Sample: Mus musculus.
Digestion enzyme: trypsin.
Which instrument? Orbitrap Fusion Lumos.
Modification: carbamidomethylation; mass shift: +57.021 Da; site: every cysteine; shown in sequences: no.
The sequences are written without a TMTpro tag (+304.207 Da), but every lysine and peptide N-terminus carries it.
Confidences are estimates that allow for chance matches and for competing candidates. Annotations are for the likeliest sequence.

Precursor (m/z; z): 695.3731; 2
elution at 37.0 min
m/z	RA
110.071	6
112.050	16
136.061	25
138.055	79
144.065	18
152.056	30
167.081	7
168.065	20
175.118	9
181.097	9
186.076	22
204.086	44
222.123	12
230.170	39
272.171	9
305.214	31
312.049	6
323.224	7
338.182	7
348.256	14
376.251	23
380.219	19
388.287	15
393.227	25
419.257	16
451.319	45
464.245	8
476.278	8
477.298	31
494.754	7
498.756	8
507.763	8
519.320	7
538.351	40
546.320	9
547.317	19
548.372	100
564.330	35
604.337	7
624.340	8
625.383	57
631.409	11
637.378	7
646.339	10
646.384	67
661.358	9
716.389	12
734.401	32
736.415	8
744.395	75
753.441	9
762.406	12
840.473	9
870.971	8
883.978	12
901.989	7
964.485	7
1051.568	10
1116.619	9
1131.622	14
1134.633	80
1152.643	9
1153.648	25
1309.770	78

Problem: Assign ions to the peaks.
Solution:
y1+ +K: 451.319
y2+ +P: 548.372
b1+ +N: 419.257
b2+ +G: 476.278
b3+ +A: 547.317
b4+ +G: 604.337
b5+ +G: 661.358
y3-H3PO4+: 631.409
b6-H3PO4+: 744.395
a3+: 519.320
precursor-H3PO4++: 646.384
whole tag: 305.214

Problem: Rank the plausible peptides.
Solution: NGAGGT[+79.9663]PK (99%)

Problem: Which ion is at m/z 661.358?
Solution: The ion observed at m/z 661.358 is b5+. It represents the first 5 residues (NGAGG), charge 1+.

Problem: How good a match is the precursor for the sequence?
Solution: Using the theoretical m/z of 695.3728, one obtains an error of +0.4 ppm.

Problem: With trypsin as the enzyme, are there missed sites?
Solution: It has none.

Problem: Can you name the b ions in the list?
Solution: b1, b2, b3, b4 and b5.